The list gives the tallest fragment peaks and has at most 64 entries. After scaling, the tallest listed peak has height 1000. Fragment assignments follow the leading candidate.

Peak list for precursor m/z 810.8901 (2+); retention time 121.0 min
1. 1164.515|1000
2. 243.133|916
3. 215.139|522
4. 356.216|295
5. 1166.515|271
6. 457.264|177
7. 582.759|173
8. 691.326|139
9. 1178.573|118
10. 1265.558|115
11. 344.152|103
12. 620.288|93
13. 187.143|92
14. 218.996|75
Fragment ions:
- 620.288: y6
- 691.326: y7 +A
- 1164.515: y11
- 582.759: y11^2
- 1265.558: y12 +T
- 243.133: b2 +LE
- 356.216: b3 +L
- 457.264: b4 +T
- 215.139: a2
Best hit: LELTPDNFAAETDGK [90%]
Modifications: none; Mass error: -1.4 ppm; Matched intensity: 84%; Order taken from the database: L1-E2, P5-F8, A10-K15

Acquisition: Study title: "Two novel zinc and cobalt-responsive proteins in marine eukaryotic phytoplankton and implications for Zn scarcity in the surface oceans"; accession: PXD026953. Experimental condition: organism: Thalassiosira pseudonana; strain: CCMP1335; material: whole cells; treatment: zinc added (no cobalt); time: log phase; medium: EDTA-buffered trace metal seawater medium. The sample was digested using trypsin. Acquired on Q Exactive.